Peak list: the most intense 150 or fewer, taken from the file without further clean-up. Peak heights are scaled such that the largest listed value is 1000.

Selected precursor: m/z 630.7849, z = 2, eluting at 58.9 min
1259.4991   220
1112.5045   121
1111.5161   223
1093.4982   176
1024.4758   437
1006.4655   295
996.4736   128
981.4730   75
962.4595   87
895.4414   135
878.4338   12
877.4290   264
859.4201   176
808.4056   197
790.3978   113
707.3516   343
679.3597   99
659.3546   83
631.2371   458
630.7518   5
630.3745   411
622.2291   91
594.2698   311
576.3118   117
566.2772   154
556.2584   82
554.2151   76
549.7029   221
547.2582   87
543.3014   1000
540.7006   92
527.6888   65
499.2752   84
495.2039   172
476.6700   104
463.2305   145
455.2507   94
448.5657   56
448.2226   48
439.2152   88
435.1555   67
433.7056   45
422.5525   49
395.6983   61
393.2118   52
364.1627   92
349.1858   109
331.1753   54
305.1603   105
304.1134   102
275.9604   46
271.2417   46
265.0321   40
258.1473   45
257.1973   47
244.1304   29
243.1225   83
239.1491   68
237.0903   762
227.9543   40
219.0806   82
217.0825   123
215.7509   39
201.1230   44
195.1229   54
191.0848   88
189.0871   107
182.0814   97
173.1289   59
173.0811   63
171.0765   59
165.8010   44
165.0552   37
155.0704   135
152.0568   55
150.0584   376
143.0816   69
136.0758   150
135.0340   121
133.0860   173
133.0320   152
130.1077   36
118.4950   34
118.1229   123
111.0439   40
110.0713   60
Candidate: MPEHVLTSESM
P(correct): 99%
Mods: none; Calculated monoisotopic mass: 1259.5526 Da; Protein match: Zinc finger Y-chromosomal protein (ZFY, P08048); Position in protein: 131-141
Peak identities:
immonium H: 110.0713
y1: 150.0584
int(TS-H2O): 171.0765
int(TS): 189.0871
int(SE): 217.0825
y2-H2O: 219.0806
y2: 237.0903
int(SES): 304.1134
int(PEH): 364.1627
b7-H2O²⁺: 395.6983
y4-H2O: 435.1555
b8-H2O²⁺: 439.2152
b8²⁺: 448.2226
int(PEHV): 463.2305
b4: 495.2039
b10-H2O²⁺: 547.2582
y5: 554.2151
b10²⁺: 556.2584
a5: 566.2772
int(PEHVL): 576.3118
b5: 594.2698
a6: 679.3597
b6: 707.3516
b7-H2O: 790.3978
b7: 808.4056
b8-H2O: 877.4290
b8-H2O M+1: 878.4338
b8: 895.4414
b9-H2O: 1006.4655
b9: 1024.4758
b10-H2O: 1093.4982
b10: 1111.5161

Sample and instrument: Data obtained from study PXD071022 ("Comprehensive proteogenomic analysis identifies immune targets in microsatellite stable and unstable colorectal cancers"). Organism: Homo sapiens. Experimental condition: material: primary tumor tissue (rectum); clinical group: rectum adenocarcinoma; extract: HLA class I peptides (W6/32 immunoprecipitation). Data were acquired on peptides that had not been treated with a protease. Spectra were acquired on Orbitrap Ascend.